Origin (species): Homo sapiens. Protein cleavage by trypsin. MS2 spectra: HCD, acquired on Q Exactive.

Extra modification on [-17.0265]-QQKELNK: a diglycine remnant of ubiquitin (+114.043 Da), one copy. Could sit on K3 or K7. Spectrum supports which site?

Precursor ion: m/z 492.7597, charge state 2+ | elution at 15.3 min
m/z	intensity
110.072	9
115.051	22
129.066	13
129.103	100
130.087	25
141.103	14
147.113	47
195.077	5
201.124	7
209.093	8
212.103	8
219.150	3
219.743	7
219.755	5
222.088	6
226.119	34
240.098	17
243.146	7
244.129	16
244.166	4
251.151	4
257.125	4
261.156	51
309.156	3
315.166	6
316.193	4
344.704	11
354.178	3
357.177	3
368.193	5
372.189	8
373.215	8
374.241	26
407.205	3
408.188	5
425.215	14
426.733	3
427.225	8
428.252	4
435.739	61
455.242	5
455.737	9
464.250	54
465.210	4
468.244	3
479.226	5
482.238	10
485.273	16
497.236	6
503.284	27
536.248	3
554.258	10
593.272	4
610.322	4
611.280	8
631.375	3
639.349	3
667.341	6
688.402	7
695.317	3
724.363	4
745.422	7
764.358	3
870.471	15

y1 at 147.113, y3 at 374.241 and y4 at 503.284 can be matched with the modification on K3, but not with it on K7. Site assignment: K3 ([-17.0265]-QQK[+114.0429]ELNK).

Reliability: 99%
Identified fragments: 129.103 is y1-H2O; 130.087 is y1-NH3; 147.113 is y1; 212.103 is a2; 222.088 is b2-H2O; 240.098 is b2; 243.146 is y2-H2O; 244.129 is y2-NH3; 261.156 is y2; 357.177 is internal-ELN; 373.215 is y5^2; 374.241 is y3; 465.210 is b3-NH3; 482.238 is b3; 485.273 is y4-H2O; 503.284 is y4; 593.272 is b4-H2O; 611.280 is b4; 724.363 is b5; 745.422 is y5